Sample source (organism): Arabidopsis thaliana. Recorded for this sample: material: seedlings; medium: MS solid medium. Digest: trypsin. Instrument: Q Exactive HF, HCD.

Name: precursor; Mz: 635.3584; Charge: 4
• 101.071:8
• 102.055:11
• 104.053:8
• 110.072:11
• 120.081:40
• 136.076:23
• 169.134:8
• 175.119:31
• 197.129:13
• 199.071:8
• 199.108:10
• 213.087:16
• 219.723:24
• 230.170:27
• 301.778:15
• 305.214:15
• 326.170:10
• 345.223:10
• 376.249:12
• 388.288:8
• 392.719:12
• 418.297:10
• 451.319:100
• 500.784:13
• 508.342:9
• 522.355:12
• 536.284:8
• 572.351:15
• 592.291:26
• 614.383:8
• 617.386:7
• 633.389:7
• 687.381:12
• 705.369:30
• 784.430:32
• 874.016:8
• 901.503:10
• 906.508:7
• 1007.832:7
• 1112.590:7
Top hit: (tmtpro)-DGDLPVVQITAELVPDIVGQR
Probability: 0.90
Modifications: a TMTpro tag on the N-terminus; Calculated monoisotopic mass: 2537.4026 Da; Precursor mass error: +0.8 ppm; Explained intensity: 33%; Cleavages seen: 7 of 20; Measured neutral mass: 2537.404 Da; Residues the ladder does not order: D1-D3, P5-V6, V7-V14, I17-Q20
Identified fragments: immonium Q (101.071) | immonium E (102.055) | y1 (175.119) | intact tag (305.214) | int(DLP) (326.170) | y7++ (392.719) | y5 (572.351) | b3 (592.291) | y6 (687.381) | b4 (705.369) | y7 (784.430) | b6 (901.503)